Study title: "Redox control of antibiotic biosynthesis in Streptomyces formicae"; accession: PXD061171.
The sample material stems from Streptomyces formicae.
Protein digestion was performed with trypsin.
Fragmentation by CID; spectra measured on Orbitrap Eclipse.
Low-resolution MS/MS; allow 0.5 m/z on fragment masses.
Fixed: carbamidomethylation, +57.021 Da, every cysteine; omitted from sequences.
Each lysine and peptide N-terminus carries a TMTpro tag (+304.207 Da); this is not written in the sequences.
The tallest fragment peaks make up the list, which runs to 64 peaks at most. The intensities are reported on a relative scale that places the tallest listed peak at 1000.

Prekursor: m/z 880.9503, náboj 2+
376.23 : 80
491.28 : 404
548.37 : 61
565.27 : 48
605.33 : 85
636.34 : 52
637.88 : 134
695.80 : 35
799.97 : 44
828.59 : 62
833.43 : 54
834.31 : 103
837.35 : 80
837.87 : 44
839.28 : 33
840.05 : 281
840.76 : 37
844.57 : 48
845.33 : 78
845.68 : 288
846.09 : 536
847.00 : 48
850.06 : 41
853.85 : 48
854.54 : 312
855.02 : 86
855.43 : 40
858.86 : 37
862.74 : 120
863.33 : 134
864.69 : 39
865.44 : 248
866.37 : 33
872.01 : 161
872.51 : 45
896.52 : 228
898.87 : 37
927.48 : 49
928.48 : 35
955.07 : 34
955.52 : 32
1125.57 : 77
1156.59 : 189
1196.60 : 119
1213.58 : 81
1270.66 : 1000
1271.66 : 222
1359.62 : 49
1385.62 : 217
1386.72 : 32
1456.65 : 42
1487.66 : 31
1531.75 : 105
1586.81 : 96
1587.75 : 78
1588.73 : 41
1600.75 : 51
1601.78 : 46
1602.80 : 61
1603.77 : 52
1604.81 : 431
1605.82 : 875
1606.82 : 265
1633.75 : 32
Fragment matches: 565.27 y(4), 636.34 y(5) +A, 896.52 y(7) +PY, 1156.59 y(9) +PY, 1213.58 y(10) +G, 1270.66 y(11) +G, 1385.62 y(12) +D, 376.23 b(1) +A, 491.28 b(2) +D, 605.33 b(4) +GG, 865.44 b(6) +PY, 1125.57 b(8) +PY, 1196.60 b(9) +A, 1359.62 b(10) +Y, 1487.66 b(11) +Q, 1586.81 b(12) +V, 872.01 parent-H2O 2+, 866.37 b(6) isotope, 1271.66 y(11) isotope, 1386.72 y(12) isotope, 1587.75 b(12) isotope
Best hit: ADGGPYPYAYQVR
Estimated confidence: 99%
Chemical formula: C75[13C]7H118N18[15N]2O23 | Monoisotopic mass: 1759.8854 Da | Precursor mass error: +0.4 ppm | From protein: FAD-binding protein (KY5_6674, A0A291QJE3) | Residues: 94-106 | Species: Streptomyces formicae | Order not shown by the fragments: P5-Y6, P7-Y8